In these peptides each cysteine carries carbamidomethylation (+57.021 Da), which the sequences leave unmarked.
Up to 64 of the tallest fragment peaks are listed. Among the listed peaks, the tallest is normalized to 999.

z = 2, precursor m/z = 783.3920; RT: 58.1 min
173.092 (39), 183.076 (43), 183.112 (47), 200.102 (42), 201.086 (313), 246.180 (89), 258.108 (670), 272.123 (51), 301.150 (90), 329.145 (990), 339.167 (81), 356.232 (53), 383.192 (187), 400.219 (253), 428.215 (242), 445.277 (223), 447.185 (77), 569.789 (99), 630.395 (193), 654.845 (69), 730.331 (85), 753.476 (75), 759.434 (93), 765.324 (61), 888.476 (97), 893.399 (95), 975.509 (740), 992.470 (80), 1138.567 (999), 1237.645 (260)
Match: GAEAVYSEEGKAQVK, 0.99
Mods: none
Formula: C67H108N18O25
Precursor mass error: -2.5 ppm
Matched intensity: 87%
Bond coverage: 9 of 14
Order not fixed by the main ion series: G1-E3, G10-K11, A12-Q13, V14-K15
Peak annotations:
173.09	int(AE-CO)
183.08	int(AE-H2O)
200.10	int(AQ)
201.09	int(AE)
246.18	y2
258.11	b3
272.12	int(AEA)
301.15	a4
329.15	b4
400.22	a5
428.22	b5
445.28	y4
569.79	y10²⁺
630.40	y6
654.85	y12²⁺
759.43	y7
888.48	y8
975.51	y9
1138.57	y10
1237.65	y11

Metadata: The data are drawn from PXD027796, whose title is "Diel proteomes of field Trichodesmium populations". Sample conditions: organism: Trichodesmium; material: colonies of mixed morphology; setting: open ocean surface, subtropical Atlantic; extract: SDS protein extract, tryptic digest. The proteins were cleaved with trypsin. Acquired on Q Exactive HF.